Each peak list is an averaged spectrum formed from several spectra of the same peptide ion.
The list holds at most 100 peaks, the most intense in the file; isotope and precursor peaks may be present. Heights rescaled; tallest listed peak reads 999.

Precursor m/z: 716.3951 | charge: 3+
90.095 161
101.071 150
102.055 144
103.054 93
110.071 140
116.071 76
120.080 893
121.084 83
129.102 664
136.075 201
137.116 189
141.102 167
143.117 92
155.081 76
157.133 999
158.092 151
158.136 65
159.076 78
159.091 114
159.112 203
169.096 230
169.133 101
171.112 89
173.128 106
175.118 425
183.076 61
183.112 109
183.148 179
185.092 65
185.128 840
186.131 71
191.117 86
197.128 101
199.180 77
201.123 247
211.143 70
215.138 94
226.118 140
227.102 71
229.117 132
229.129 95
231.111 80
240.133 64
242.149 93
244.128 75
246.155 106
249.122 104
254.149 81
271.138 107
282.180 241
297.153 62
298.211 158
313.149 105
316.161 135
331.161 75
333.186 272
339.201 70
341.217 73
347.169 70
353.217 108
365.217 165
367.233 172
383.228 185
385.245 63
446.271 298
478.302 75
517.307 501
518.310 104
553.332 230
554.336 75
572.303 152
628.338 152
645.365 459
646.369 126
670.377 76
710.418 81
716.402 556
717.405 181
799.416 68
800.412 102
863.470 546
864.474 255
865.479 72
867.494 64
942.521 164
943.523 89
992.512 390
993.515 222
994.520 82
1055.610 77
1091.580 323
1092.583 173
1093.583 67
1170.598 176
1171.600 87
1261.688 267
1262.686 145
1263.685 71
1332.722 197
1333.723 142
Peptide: ALLSVSDKAGIVEF(deam)AQALSAR
Match confidence: 99%
Other possibilities: n/a
Chemical formula: C95H159N25O31; Calculated monoisotopic mass: 2146.1634 Da; Matched intensity: 52%; Protein match: Bifunctional purine biosynthesis protein PurH (purH, P15639); Species: Escherichia coli; Stretches of unproven order: A1-L2, V5-G10, V12-A15
Fragment assignments: {"101.071": "immonium Q", "102.055": "immonium E", "120.080": "immonium F", "121.084": "immonium F M+1", "143.117": "internal GI-CO", "157.133": "a2+", "158.092": "y1-NH3+", "158.136": "a2+ M+1", "159.076": "internal SA", "171.112": "internal GI", "173.128": "internal LS-CO", "175.118": "y1+", "183.112": "internal LS-H2O", "185.128": "b2+", "186.131": "b2+ M+1", "201.123": "internal LS", "229.117": "internal VE", "229.129": "y2-NH3+", "242.149": "internal AGI", "244.128": "internal DK", "246.155": "y2+", "271.138": "internal AQA", "298.211": "b3+", "313.149": "internal SDK-H2O", "316.161": "y3-NH3+", "331.161": "internal SDK", "333.186": "y3+", "341.217": "internal AGIV", "367.233": "b4-H2O+", "385.245": "b4+", "446.271": "y4+", "517.307": "y5+", "518.310": "y5+ M+1", "553.332": "b6-H2O+", "554.336": "b6-H2O+ M+1", "628.338": "y6-NH3+", "645.365": "y6+", "646.369": "y6+ M+1", "716.402": "precursor+++", "867.494": "b9-H2O+", "942.521": "b10+", "943.523": "b10+ M+1", "1055.610": "b11+"}

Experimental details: The sample derives from Escherichia coli. The technique used to fragment the peptides was HCD.